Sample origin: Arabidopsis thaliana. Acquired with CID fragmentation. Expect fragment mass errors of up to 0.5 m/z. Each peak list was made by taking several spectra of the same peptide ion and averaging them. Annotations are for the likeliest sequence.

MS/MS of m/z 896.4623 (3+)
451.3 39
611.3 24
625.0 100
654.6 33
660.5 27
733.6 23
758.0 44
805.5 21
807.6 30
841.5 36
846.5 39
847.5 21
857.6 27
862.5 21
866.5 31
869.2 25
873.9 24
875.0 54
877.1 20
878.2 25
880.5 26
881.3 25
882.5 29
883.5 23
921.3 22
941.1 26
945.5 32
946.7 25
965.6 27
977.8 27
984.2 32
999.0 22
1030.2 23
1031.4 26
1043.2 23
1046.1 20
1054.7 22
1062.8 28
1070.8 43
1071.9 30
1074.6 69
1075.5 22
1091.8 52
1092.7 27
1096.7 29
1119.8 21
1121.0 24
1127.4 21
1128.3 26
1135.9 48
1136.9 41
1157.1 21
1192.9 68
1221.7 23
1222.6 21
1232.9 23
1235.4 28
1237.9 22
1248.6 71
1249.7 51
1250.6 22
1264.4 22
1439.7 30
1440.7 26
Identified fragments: [(451.3, "y1"), (611.3, "y2"), (805.5, "y4"), (965.6, "y5"), (1248.6, "y7"), (625.0, "y7++"), (660.5, "y8++"), (807.6, "y10++"), (921.3, "y12++"), (1070.8, "y14++"), (1127.4, "y15++"), (846.5, "b4"), (945.5, "b5"), (1074.6, "b6"), (1221.7, "b7"), (1439.7, "b9"), (1030.2, "b14-H2O++"), (847.5, "b4 M+1"), (1075.5, "b6 M+1"), (1222.6, "b7 M+1"), (1249.7, "y7 M+1"), (1440.7, "b9 M+1")]
Matches:
* [iTRAQ8plex]-ELWIVEFFAPWC[Carbamidomethyl]GHC[Carbamidomethyl]K[iTRAQ8plex] - 0.99
Modified residues: an iTRAQ 8-plex tag on the N-terminus, carbamidomethylation on C12, carbamidomethylation on C15 and an iTRAQ 8-plex tag on K16 | Formula: C113[13C]14H183N29[15N]2O29S2 | Monoisotopic mass: 2686.3650 Da | Share of listed intensity explained: 39% | Stretches of unproven order: W3-I4, P10-W11, G13-H14